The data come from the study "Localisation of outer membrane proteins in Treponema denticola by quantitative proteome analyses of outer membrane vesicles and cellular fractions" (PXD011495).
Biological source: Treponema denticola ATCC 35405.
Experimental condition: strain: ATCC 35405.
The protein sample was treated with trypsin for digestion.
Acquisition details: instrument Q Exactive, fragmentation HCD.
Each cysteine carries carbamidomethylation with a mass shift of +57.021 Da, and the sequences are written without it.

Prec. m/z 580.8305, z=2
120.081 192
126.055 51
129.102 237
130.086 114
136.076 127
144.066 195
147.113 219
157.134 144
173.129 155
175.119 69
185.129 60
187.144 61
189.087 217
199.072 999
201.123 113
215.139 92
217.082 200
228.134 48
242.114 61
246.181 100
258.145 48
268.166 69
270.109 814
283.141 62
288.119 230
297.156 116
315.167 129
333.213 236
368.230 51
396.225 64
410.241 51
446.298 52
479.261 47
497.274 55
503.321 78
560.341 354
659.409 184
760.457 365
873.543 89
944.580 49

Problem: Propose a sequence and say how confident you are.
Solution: DTAITVGGLSVK
Certainty: near certain

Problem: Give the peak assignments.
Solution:
147.113 → y(1)
246.181 → y(2)
333.213 → y(3)
446.298 → y(4)
503.321 → y(5)
560.341 → y(6)
659.409 → y(7)
760.457 → y(8)
873.543 → y(9)
944.580 → y(10)
217.082 → b(2)
288.119 → b(3)
129.102 → y(1)-H2O
130.086 → y(1)-NH3
199.072 → b(2)-H2O
270.109 → b(3)-H2O
189.087 → a(2)
157.134 → int. AI-CO
173.129 → int. TV-CO
185.129 → int. AI
187.144 → int. IT-CO
201.123 → int. TV
215.139 → int. IT
228.134 → int. GGL
258.145 → int. TVG
315.167 → int. TVGG

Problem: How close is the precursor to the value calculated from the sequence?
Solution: The theoretical value, m/z 580.8297, yields a relative error of +1.4 ppm.

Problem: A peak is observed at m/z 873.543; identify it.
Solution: The peak at m/z 873.543 is the ion y(9), which here means the last 9 residues (ITVGGLSVK), charge 1+.